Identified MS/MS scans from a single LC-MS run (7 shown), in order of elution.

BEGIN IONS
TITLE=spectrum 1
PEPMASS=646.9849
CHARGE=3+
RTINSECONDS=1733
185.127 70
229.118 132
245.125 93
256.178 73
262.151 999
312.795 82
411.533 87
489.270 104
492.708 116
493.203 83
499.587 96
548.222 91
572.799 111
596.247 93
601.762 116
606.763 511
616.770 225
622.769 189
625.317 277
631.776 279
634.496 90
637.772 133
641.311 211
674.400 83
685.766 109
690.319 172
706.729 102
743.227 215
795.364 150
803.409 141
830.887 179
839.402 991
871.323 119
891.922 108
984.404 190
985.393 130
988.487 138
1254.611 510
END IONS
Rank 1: RYSAPDVAQRPYSADSR (highly likely, 90%)
Ions assigned: y2-NH3 (245.125), y2 (262.151), b10++ (572.799), y11++ (625.317), prec-NH3+++ (641.311), b6 (690.319), y7 (795.364), b15-NH3++ (830.887), b15++ (839.402), y16++ (891.922), b9 (988.487)

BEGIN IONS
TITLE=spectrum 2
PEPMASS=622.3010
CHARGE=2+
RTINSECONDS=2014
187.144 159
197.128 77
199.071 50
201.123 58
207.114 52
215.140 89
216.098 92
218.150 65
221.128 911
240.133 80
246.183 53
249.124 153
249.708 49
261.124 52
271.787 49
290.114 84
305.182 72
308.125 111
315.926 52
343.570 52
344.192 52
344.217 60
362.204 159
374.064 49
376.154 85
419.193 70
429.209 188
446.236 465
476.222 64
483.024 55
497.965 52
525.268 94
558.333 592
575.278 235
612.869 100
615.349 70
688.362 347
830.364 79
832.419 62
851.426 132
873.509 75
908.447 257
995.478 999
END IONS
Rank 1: TFSGYIEPSSR (almost certain, 99%)
Ions assigned: a2 (221.128), b2 (249.124), internal-SGY-H2O (290.114), internal-SGY (308.125), y4-NH3 (429.209), y4 (446.236), y5 (575.278), y6 (688.362), y7 (851.426), y8 (908.447), y9 (995.478)

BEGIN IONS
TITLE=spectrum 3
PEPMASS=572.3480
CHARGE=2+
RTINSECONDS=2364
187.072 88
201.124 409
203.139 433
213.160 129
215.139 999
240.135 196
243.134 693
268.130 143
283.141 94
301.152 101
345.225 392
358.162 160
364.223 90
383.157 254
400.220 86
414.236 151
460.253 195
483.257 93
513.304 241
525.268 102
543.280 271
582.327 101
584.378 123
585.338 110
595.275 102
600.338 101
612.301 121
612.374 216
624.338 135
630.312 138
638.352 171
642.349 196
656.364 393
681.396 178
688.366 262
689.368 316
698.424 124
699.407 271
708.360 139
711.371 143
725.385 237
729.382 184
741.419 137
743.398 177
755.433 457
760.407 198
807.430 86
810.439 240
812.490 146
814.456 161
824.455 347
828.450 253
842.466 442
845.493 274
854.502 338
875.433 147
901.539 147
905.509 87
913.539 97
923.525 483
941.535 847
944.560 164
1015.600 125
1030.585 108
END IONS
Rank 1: KAVFLAIPER (highly likely, 90%)
Ions assigned: y5 (585.338), y6-NH3 (681.396), y6 (698.424), y7 (845.493), y8 (944.560), y9 (1015.600)
Looks chimeric with: IEDGKIVVSIA, charge 2, m/z 572.33; its peaks: y2 (203.139), b2 (243.134), b3 (358.162), b5 (543.280), b6 (656.364), b7 (755.433), b8 (854.502), y9 (901.539), b9 (941.535), y10 (1030.585)

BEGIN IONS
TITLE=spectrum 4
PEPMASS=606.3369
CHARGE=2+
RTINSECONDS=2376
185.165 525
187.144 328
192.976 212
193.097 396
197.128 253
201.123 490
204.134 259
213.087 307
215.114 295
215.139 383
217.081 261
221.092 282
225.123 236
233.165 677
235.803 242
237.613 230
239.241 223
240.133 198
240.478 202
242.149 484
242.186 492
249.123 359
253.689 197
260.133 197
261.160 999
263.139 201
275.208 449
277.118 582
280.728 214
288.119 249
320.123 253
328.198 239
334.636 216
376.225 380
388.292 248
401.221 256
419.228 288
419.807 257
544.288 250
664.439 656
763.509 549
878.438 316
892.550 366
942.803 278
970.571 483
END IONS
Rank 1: GDFEVYILKK (almost certain, 99%)
Ions assigned: y2 (275.208), b3 (320.123), y3 (388.292), y5 (664.439), y6 (763.509), y7 (892.550)

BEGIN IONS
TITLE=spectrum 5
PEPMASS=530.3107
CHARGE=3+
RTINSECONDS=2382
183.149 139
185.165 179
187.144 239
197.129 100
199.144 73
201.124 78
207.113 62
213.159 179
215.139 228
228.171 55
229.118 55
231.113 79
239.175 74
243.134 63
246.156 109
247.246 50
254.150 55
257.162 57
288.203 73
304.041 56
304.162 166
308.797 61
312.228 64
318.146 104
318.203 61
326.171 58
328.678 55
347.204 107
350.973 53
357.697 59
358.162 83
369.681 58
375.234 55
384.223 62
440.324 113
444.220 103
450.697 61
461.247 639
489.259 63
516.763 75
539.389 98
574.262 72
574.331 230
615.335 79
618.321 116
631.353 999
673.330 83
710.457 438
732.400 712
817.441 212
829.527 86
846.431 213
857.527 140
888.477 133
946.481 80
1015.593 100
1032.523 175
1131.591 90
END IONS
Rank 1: KVVIVGGGFTGLNTAR (almost certain, 99%)
Ions assigned: internal-VI-CO (185.165), internal-VV (199.144), internal-VI (213.159), b2 (228.171), y2 (246.156), internal-VVI (312.228), y3 (347.204), y7-H2O++ (357.697), b4 (440.324), y4-NH3 (444.220), y4 (461.247), y11-H2O++ (516.763), b5 (539.389), y5 (574.331), y6 (631.353), b8 (710.457), y7 (732.400), a9 (829.527), b9 (857.527), b11 (1015.593), y11-H2O (1032.523), y12-H2O (1131.591)

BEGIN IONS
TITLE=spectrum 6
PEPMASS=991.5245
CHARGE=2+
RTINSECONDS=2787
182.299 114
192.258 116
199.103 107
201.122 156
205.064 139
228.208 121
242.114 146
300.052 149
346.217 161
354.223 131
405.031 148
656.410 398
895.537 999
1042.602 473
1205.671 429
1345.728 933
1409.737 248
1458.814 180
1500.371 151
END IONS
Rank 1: VTTSAIGM[Oxidation]YFPAAPTVALR (highly likely, 90%)
Ions assigned: b2 (201.122), internal-GM[Oxidation] (205.064), y6 (656.410), y9 (895.537), y10 (1042.602), y11 (1205.671), y13-CH4SO (1345.728), y13 (1409.737), y14-CH4SO (1458.814)

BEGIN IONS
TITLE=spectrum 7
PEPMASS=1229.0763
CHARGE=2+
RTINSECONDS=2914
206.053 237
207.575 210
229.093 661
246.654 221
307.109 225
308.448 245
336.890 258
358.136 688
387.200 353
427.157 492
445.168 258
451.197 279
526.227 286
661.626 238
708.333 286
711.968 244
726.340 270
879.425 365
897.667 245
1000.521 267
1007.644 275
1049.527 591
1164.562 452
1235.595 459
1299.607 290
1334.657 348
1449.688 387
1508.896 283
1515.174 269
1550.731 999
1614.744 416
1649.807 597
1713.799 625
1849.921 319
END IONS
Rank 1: NNESVTVVTDVADYATVLDEM[Oxidation]R (highly likely, 90%)
Ions assigned: b2 (229.093), b3 (358.136), y3-CH4SO (387.200), b4-H2O (427.157), b4 (445.168), y3 (451.197), b5-H2O (526.227), b7-H2O (726.340), y7 (879.425), y9-CH4SO (1049.527), y11-CH4SO (1235.595), y12-CH4SO (1334.657), y13-CH4SO (1449.688), y14-CH4SO (1550.731), y14 (1614.744), y15-CH4SO (1649.807), y15 (1713.799), y17-CH4SO (1849.921)

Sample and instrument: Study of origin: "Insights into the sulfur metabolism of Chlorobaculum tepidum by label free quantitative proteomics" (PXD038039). The origin of the sample is Chlorobaculum tepidum TLS. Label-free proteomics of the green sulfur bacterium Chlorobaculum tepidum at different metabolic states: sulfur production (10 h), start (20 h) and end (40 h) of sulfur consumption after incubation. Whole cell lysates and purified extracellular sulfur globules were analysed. Experimental condition: material: extracellular sulfur globules; time: 40 hours post incubation. Digestion: trypsin. Acquired with HCD fragmentation.